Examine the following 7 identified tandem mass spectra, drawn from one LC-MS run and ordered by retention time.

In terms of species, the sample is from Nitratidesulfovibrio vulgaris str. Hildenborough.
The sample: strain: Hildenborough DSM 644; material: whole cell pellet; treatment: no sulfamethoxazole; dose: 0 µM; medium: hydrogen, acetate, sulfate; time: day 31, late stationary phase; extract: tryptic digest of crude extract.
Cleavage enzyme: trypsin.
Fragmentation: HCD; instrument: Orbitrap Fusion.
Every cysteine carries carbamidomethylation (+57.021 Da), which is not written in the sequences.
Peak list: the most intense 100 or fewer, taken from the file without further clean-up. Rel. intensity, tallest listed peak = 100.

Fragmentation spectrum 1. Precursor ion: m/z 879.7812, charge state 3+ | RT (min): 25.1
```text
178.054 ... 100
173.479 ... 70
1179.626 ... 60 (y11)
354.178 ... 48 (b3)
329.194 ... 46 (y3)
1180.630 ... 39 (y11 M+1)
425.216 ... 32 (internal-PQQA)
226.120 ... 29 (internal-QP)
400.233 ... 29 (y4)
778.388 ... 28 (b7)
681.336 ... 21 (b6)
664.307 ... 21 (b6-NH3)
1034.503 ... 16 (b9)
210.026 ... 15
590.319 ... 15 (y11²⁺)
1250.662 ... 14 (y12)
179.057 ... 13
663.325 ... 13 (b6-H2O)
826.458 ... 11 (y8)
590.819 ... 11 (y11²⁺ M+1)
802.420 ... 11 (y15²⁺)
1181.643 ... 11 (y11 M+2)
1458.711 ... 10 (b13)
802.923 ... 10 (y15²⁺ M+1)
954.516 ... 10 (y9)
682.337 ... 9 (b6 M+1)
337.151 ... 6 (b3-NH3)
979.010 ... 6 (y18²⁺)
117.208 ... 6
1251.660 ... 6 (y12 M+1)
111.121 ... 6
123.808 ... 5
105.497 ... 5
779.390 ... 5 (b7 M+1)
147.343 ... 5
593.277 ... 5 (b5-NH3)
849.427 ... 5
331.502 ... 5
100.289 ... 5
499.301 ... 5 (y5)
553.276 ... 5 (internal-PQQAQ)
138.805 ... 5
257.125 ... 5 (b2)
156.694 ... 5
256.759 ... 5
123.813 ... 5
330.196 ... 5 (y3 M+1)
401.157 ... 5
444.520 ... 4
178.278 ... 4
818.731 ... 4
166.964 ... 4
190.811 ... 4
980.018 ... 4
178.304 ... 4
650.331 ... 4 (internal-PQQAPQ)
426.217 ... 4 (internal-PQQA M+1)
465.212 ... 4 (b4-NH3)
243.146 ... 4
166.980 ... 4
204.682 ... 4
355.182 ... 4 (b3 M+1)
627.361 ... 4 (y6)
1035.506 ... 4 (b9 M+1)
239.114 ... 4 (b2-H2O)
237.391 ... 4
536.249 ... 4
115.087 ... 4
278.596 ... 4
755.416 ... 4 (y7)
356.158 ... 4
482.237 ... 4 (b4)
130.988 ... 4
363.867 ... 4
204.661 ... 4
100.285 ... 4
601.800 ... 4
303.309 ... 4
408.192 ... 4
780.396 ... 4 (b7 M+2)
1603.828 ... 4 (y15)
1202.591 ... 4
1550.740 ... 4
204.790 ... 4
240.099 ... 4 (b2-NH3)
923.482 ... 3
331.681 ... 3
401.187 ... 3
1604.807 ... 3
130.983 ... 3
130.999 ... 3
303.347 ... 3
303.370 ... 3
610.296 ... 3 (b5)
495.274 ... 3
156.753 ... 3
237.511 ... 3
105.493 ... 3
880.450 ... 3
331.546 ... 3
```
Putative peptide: QQPQQAPQQPQQAPQQAQQVAPGR [99%]
Bond coverage: 16 of 23
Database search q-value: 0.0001
Protein's organism: Nitratidesulfovibrio vulgaris

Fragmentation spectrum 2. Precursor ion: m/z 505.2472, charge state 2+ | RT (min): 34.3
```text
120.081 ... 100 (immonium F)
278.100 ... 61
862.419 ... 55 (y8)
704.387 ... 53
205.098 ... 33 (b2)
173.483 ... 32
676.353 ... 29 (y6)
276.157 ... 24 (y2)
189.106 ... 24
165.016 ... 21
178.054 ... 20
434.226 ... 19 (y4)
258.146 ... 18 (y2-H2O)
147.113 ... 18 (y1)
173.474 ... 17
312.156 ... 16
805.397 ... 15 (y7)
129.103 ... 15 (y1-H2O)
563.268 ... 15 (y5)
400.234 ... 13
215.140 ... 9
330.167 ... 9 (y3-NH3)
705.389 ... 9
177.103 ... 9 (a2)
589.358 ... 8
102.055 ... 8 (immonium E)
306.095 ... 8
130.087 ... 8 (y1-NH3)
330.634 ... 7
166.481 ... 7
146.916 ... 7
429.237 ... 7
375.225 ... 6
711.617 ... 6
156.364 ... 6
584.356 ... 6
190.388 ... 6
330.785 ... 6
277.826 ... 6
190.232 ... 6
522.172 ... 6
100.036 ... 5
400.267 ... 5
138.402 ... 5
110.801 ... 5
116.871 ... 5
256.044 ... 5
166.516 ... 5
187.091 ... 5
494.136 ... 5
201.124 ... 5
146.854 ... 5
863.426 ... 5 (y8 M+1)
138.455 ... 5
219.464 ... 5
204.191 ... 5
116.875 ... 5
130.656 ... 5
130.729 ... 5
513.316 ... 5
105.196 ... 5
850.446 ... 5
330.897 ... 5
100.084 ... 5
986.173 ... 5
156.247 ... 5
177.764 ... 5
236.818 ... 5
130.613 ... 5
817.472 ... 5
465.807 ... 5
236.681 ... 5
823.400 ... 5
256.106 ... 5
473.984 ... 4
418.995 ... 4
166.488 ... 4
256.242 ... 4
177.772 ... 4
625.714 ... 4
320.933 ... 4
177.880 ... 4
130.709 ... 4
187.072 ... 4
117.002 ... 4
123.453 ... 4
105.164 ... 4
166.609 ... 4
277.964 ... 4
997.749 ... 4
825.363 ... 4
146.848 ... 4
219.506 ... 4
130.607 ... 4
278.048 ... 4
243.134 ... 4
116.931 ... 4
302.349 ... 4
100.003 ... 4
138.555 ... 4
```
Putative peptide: FGELESAEK [99%]
Bond coverage: 7 of 8
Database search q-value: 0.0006
Protein's organism: Nitratidesulfovibrio vulgaris

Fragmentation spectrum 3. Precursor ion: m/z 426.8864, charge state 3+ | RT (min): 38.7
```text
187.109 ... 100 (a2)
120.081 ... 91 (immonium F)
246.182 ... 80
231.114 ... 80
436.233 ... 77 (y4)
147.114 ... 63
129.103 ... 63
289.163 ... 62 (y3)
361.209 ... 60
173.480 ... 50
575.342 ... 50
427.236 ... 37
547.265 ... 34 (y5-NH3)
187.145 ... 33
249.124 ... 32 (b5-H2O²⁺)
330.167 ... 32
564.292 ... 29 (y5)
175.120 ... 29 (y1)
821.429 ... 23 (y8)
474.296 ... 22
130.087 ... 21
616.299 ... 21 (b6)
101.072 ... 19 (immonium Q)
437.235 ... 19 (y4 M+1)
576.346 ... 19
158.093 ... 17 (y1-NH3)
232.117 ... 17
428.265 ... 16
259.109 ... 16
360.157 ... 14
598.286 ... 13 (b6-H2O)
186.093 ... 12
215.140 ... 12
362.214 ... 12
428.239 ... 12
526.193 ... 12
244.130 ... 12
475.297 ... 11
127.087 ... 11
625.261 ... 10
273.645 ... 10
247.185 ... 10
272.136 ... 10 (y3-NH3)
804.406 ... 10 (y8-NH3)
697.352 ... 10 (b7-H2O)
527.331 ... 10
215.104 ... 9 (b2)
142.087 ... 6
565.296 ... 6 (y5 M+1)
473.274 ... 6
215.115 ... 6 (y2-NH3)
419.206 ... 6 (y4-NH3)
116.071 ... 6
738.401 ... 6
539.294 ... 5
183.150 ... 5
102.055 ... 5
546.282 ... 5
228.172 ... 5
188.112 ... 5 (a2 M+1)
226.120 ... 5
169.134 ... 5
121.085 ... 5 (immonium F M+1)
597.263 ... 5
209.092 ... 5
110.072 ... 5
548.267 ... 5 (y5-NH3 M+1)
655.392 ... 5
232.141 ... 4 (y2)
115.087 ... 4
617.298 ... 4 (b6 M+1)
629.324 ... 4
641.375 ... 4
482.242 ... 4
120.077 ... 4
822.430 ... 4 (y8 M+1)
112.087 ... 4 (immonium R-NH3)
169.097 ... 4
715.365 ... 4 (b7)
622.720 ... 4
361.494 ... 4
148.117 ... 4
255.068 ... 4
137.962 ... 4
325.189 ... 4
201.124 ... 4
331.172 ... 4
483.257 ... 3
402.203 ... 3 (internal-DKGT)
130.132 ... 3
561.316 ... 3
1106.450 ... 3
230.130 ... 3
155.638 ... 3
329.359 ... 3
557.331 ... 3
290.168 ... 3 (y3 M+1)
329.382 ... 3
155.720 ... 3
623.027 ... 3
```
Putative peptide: DVDKGTVQFGGR [99%]
Bond coverage: 8 of 11
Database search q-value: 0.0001
Protein's organism: Nitratidesulfovibrio vulgaris
Looks chimeric with: HSEGDVVQPGVR/3 at m/z 427.22, with 428.265: y4; 526.193: b5; 625.261: b6; 655.392: y6

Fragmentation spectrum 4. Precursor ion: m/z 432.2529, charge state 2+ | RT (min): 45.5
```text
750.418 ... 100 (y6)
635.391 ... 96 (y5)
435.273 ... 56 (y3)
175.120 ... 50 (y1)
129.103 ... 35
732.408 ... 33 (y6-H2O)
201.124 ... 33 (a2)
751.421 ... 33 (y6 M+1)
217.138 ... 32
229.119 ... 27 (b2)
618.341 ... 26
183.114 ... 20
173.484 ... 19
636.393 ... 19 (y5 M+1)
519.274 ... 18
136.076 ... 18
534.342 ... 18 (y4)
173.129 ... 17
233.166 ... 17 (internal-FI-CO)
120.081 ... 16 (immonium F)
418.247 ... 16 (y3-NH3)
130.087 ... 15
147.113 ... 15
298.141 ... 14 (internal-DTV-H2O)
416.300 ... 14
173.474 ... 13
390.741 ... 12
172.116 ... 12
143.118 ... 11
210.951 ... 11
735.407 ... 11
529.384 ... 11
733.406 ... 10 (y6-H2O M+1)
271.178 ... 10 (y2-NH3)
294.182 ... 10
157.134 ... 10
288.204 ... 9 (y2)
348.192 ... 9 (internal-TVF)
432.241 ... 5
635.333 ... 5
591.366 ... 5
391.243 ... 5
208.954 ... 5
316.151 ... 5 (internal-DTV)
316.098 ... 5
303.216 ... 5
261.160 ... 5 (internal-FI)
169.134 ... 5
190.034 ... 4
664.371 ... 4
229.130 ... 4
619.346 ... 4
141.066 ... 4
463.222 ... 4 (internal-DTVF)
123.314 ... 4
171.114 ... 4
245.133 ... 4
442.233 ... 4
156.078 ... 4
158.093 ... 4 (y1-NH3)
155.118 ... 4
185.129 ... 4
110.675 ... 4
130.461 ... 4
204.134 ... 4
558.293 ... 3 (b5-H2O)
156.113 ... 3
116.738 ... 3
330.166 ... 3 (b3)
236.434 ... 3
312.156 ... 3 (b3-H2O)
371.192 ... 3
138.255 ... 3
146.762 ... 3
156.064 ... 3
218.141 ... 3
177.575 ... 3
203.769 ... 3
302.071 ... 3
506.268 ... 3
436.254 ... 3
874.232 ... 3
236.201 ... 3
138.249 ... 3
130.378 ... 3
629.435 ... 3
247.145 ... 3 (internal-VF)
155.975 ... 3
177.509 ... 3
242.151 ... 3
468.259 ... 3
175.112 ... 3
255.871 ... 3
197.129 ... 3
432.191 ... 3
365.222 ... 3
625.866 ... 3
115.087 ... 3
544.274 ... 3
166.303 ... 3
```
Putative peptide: IDTVFIR [99%]
Bond coverage: 6 of 6
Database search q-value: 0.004
Protein's organism: Nitratidesulfovibrio vulgaris

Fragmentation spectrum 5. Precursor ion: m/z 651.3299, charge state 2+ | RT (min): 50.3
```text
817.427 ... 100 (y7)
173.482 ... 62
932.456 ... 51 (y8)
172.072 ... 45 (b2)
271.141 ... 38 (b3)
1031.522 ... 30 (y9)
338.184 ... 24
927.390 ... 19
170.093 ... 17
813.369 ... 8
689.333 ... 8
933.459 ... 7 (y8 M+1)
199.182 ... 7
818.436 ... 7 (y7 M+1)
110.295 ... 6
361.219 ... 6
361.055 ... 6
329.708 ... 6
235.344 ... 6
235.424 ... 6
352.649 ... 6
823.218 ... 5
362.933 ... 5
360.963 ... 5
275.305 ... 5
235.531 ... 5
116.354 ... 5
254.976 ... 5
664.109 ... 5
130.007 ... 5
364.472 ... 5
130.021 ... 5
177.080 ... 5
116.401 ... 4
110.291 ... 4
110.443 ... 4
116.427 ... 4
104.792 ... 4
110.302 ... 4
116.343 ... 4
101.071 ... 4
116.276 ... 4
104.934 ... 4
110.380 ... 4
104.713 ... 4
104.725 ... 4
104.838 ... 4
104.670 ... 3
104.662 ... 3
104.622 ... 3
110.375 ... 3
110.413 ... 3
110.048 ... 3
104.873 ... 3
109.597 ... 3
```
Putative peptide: GNVVDPTEMIAR [90%]
Bond coverage: 4 of 11
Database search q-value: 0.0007
Protein's organism: Nitratidesulfovibrio vulgaris

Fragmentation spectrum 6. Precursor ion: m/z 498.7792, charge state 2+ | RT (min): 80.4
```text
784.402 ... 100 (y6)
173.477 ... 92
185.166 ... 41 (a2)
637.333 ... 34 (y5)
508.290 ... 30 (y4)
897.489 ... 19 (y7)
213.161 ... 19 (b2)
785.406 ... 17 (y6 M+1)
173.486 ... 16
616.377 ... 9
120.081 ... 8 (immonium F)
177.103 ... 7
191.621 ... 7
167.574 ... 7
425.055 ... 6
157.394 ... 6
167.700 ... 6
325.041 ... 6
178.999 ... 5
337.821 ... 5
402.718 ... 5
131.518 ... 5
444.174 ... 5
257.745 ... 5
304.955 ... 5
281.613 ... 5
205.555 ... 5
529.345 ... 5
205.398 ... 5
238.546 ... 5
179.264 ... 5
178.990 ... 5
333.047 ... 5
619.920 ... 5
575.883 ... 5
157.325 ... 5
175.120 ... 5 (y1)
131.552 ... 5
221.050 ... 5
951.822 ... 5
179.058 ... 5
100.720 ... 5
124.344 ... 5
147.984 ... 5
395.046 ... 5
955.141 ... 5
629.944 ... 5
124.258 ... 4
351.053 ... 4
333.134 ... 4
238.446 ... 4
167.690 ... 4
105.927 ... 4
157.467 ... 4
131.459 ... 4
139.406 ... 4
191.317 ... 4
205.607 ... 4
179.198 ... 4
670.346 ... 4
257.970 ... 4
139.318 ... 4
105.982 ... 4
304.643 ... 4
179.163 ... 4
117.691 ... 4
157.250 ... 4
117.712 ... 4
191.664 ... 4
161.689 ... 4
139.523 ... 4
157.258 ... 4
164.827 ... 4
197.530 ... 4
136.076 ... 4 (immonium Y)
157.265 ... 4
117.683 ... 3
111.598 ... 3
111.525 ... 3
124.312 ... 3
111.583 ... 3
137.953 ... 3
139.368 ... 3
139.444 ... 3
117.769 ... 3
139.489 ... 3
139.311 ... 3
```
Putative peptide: VLFEGLYR [99%]
Bond coverage: 5 of 7
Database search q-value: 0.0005
Protein's organism: Nitratidesulfovibrio vulgaris

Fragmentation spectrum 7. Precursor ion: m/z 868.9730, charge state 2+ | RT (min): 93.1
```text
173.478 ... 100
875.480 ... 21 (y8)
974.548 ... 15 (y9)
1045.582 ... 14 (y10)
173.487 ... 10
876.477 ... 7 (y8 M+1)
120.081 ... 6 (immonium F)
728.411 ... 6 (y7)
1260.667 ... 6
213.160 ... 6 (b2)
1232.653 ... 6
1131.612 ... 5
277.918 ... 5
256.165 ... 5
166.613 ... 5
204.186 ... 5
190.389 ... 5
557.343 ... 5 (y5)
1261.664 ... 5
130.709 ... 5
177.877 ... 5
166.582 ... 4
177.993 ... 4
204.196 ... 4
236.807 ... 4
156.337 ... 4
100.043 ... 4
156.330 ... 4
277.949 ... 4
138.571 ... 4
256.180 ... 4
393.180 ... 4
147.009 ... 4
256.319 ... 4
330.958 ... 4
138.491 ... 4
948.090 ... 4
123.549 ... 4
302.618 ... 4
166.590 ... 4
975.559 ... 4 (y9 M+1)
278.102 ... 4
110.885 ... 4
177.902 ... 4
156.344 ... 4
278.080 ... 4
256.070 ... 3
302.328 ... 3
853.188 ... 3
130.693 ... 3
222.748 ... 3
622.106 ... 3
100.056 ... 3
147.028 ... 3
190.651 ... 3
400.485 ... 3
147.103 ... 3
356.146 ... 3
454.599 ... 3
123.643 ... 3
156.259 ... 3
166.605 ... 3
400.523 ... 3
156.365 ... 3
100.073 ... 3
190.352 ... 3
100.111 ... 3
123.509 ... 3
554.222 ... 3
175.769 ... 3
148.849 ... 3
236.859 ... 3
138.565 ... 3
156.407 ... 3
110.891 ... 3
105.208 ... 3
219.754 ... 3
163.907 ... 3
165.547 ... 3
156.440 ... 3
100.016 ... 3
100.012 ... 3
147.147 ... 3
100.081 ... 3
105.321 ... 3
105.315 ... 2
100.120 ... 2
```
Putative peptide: LVFSSSAAVFGNPLTAR [90%]
Bond coverage: 6 of 16
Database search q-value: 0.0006
Protein's organism: Nitratidesulfovibrio vulgaris